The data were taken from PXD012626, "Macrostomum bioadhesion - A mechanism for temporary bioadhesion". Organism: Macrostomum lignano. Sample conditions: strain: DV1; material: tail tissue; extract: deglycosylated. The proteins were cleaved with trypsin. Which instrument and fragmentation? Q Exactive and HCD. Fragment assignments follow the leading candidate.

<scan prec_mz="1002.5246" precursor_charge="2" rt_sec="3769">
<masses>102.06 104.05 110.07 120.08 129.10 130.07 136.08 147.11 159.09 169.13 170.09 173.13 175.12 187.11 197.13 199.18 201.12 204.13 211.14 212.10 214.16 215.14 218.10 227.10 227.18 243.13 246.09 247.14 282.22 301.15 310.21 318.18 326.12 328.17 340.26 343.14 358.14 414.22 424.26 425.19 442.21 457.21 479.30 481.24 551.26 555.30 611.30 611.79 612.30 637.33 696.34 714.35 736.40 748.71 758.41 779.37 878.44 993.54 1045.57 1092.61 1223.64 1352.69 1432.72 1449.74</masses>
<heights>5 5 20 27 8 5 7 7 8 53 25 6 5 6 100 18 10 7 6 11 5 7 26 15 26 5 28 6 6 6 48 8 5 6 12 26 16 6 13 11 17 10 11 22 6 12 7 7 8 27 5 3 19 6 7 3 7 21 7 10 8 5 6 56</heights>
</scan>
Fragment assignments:
y1 147.11
y2 204.13
y3 318.18
y4 481.24
y6 637.33
y7 736.40
y10 993.54
y11 1092.61
y12 1223.64
y13 1352.69
y14 1449.74
b2 246.09
b3 343.14
b4 442.21
b5 555.30
y1-18 129.10
y2-17 187.11
y3-17 301.15
y14-17 1432.72
b3-17 326.12
b4-17 425.19
a2 218.10
a4 414.22
PVL internal 310.21
MPV internal 328.17
PEM internal 358.14
PEMV internal 457.21
immonium E 102.06
immonium M 104.05
immonium Y 136.08
Best match: NMPVLPEMVGSIVGVYNGK - 0.99
Formula: C89H146N22O26S2
Theoretical neutral mass: 2003.0220 Da
Error: +6.3 ppm
Neutral mass: 2003.035 Da